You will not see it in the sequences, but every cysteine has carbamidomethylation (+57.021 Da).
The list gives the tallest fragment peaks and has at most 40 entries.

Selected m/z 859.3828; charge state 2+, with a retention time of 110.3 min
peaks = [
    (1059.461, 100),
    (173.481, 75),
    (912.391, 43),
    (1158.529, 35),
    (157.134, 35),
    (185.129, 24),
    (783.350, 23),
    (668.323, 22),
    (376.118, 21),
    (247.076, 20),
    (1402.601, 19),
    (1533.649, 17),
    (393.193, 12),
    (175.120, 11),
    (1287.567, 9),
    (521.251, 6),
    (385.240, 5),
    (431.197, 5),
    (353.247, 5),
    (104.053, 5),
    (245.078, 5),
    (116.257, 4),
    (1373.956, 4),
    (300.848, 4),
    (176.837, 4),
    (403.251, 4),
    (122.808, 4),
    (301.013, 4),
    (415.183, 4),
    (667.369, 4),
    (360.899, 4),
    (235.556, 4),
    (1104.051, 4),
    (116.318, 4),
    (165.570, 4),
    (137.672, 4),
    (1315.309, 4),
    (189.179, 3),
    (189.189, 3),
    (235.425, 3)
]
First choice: AIMDEVFEDFQSMR
Chance of being right: 0.99
Formula: C74H112N18O25S2 | Theoretical neutral mass: 1716.7487 Da | Cleavages seen: 11 of 13 | Protein: Sulfite reductase, dissimilatory-type subunit beta (dsvB, P45575) | Residues: 164-177 | Neutral mass: 1716.751 Da
Fragment ions: y8 at 1059.461 | y7 at 912.391 | y9 at 1158.529 | a2 at 157.134 | b2 at 185.129 | y6 at 783.350 | y5 at 668.323 | MDE internal at 376.118 | MD internal at 247.076 | y11 at 1402.601 | y12 at 1533.649 | y3 at 393.193 | y1 at 175.120 | y10 at 1287.567 | y4 at 521.251 | b4 at 431.197 | immonium M at 104.053 | DE internal at 245.078

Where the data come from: The sample derives from Nitratidesulfovibrio vulgaris str. Hildenborough. Sample conditions: strain: Hildenborough DSM 644; material: whole cell pellet; treatment: no sulfamethoxazole; dose: 0 µM; medium: hydrogen, acetate, sulfate; time: day 31, late stationary phase; extract: tryptic digest of crude extract. Cleavage enzyme: trypsin. The mass spectrometer used was Orbitrap Fusion, with HCD as the fragmentation method.